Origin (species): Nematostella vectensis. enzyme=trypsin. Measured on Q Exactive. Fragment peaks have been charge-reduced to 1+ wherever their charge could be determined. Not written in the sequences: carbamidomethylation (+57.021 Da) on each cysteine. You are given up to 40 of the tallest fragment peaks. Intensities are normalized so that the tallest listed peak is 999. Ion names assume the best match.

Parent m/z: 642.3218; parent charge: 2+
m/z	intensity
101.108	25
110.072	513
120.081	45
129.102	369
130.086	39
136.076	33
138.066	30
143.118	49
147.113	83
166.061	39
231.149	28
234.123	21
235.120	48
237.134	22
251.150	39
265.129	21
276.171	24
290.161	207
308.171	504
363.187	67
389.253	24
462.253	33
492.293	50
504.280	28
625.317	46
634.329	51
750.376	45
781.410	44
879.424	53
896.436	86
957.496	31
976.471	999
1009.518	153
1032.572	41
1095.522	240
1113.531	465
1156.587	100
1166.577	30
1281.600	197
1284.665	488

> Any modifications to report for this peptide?
No, nothing to report.

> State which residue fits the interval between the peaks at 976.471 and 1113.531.
The gap is 137.060, which matches histidine (H), residue mass 137.059.

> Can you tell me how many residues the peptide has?
The peptide has 11 residues.

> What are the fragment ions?
m/z 492.293: y4+
m/z 750.376: y6+
m/z 879.424: y7+
m/z 976.471: y8+
m/z 1113.531: y9+
m/z 308.171: b3+
m/z 1095.522: y9-H2O+
m/z 290.161: b3-H2O+
m/z 143.118: a2+
m/z 235.120: internal HP
m/z 237.134: internal VH
m/z 110.072: Imm-H
m/z 120.081: Imm-F

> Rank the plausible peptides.
1. AVHPEEELRGF 0.99

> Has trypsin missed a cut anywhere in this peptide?
1 missed, following R9.